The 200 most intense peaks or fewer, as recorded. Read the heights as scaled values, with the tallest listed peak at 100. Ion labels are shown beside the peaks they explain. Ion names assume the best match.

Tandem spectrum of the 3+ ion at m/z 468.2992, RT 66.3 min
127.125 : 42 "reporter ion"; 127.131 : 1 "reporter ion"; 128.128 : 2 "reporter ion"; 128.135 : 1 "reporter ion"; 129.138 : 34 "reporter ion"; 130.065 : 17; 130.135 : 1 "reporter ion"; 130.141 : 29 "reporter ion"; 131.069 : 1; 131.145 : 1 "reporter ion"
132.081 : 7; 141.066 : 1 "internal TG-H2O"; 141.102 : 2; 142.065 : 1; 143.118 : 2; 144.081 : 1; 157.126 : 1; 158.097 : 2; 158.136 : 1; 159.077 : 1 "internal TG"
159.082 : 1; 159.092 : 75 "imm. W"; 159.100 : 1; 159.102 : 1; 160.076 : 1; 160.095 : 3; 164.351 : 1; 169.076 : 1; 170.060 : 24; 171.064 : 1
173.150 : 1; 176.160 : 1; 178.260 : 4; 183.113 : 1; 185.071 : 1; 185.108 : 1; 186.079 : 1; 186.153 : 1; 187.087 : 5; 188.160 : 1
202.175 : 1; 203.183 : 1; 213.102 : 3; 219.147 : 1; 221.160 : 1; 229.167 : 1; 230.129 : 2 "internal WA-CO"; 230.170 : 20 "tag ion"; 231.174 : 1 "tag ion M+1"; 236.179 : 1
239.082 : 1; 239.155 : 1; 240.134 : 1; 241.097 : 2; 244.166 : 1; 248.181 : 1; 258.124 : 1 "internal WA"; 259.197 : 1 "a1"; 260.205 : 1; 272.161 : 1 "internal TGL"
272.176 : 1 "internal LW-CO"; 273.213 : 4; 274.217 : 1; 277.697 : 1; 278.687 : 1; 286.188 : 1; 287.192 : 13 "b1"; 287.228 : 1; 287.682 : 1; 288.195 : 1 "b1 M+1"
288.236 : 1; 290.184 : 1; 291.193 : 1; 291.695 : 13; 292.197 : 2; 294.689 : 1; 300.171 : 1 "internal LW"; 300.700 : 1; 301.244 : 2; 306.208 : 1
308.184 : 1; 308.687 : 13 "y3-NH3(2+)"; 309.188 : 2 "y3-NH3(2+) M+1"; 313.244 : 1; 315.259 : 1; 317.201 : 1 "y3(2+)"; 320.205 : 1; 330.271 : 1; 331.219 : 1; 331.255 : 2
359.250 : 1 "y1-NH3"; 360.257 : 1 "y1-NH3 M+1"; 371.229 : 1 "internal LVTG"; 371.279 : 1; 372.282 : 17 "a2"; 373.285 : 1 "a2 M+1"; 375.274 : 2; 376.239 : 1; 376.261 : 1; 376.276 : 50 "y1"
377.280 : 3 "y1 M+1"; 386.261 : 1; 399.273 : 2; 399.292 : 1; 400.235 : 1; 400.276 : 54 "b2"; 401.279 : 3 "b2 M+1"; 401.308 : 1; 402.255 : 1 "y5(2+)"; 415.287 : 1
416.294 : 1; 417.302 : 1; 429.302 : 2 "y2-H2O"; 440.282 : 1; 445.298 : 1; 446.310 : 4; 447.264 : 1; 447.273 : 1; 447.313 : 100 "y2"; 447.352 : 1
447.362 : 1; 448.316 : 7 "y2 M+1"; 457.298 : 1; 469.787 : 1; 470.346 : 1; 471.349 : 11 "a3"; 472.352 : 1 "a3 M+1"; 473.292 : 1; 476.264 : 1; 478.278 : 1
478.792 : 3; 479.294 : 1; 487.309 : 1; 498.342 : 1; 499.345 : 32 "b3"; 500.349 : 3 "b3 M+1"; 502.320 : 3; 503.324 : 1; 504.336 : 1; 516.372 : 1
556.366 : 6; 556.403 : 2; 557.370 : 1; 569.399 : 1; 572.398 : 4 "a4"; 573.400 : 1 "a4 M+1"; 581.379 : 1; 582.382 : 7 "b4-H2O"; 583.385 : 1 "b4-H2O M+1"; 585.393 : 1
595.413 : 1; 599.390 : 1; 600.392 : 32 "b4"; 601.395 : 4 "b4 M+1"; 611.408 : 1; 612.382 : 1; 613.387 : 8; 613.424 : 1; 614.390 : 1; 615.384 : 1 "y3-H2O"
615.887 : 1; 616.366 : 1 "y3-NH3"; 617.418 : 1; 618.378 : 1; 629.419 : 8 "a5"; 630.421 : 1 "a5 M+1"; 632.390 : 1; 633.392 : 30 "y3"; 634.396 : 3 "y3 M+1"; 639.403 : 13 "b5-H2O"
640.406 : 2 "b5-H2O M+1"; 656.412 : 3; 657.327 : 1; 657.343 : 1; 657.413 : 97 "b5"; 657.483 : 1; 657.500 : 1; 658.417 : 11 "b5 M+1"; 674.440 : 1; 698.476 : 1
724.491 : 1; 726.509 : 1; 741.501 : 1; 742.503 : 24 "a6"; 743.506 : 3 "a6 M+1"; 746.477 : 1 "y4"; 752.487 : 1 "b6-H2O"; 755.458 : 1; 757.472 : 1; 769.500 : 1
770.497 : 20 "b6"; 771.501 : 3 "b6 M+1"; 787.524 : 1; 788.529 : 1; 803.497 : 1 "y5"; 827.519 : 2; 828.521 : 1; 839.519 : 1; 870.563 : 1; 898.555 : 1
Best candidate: [+229.1629]-GLVTGLWAK[+229.1629] [high, 99%]
Molecular formula: C61[13C]8H113N13[15N]2O15
Calculated mass: 1401.8750 Da
Precursor mass error: +0.6 ppm
Bond coverage: 8 of 8
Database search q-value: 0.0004
Organism: Cricetulus griseus
Precursor neutral mass: 1401.876 Da

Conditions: Taxon: Cricetulus griseus. Conditions of this sample: tmt channels: CHO-K1-IgG cells, CHL-YN-IgG cells, lung tissue (triplicates); fraction: 23. Digested with trypsin. For these measurements the instrument was Orbitrap Fusion Lumos and fragmentation was done by HCD.